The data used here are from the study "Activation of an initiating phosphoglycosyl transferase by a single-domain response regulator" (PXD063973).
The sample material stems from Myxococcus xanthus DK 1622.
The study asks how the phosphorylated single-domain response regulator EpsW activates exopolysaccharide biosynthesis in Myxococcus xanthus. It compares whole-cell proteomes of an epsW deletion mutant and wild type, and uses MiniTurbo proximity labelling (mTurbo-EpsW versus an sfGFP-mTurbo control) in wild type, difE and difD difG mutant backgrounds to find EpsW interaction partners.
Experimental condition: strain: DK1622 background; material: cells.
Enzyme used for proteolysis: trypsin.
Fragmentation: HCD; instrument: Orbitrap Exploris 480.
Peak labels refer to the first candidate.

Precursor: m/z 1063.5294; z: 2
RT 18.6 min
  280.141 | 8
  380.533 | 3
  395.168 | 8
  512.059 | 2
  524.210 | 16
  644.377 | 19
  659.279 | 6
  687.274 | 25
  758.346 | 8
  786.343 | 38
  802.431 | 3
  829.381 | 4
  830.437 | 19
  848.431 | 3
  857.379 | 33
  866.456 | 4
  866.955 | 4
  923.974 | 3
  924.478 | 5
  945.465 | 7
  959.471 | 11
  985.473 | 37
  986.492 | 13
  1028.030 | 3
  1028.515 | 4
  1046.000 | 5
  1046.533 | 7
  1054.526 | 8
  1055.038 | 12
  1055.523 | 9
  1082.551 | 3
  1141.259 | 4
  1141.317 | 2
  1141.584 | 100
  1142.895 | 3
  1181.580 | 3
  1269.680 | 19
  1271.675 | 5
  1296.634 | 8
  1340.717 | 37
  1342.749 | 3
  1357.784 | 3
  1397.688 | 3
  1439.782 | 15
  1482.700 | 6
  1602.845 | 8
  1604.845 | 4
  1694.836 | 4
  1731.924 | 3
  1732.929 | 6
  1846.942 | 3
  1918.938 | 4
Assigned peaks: 280.141 b3, 395.168 b4, 524.210 b5, 644.377 y5, 659.279 a6, 687.274 b6, 758.346 a7, 786.343 b7, 829.381 a8, 830.437 y7, 857.379 b8, 866.456 y15^2, 866.955 y15^2 isotope, 923.974 y16^2, 924.478 y16^2 isotope, 945.465 y8, 959.471 y17^2, 985.473 b9, 1054.526 p-18^2, 1141.584 y10, 1181.580 b11, 1269.680 y11, 1296.634 b12, 1340.717 y12, 1439.782 y13, 1482.700 b14, 1602.845 y14, 1846.942 y16
Potential peptides: {"AHADEYVAKPVDADQLVER": 0.99}
PTMs: none
Calculated monoisotopic mass: 2125.0440 Da
Mass error: +0.1 ppm
Explained intensity: 81%
Bond coverage: 11 of 18
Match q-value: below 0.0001
Source protein: Response regulator FrzS (frzS, Q1D4U9)
Organism: Myxococcus xanthus
Precursor neutral mass: 2125.044 Da